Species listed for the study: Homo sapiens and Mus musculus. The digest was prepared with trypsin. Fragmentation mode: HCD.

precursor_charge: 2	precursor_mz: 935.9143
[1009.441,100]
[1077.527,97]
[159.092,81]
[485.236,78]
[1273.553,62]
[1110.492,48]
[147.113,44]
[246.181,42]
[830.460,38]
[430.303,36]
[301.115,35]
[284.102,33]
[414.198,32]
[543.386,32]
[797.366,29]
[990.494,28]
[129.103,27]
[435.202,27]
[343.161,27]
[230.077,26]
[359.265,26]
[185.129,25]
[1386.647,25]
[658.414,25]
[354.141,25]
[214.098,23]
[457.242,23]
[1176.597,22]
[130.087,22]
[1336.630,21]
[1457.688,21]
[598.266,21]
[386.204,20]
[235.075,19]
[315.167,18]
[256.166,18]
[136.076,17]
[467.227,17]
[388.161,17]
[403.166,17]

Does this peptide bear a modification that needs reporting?
Reportable modification: yes; oxidation on M4, carbamidomethylation on C5, carbamidomethylation on C8 and deamidation on N10.

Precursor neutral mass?
The value is 1869.814 Da, the product of (m/z − 1.00728) and 2.

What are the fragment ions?
147.113 y1; 246.181 y2; 359.265 y3; 430.303 y4; 543.386 y5; 658.414 y6; 830.460 y8; 990.494 y9; 1077.527 y10; 1176.597 y11; 1336.630 y12; 388.161 b3; 129.103 y1-H2O; 130.087 y1-NH3; 284.102 b2-NH3; 185.129 internal IA; 235.075 internal SM[Oxidation]; 159.092 imm W

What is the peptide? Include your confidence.
WNSM[Oxidation]C[Carbamidomethyl]VSC[Carbamidomethyl]GN[Deamidated]DIALVK
Confidence: almost certain

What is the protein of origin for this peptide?
Chymotrypsin-like elastase family member 3B (Cela3b, Q9CQ52, Mus musculus), residues 112 to 127.

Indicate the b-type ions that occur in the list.
b3.

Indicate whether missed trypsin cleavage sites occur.
Zero.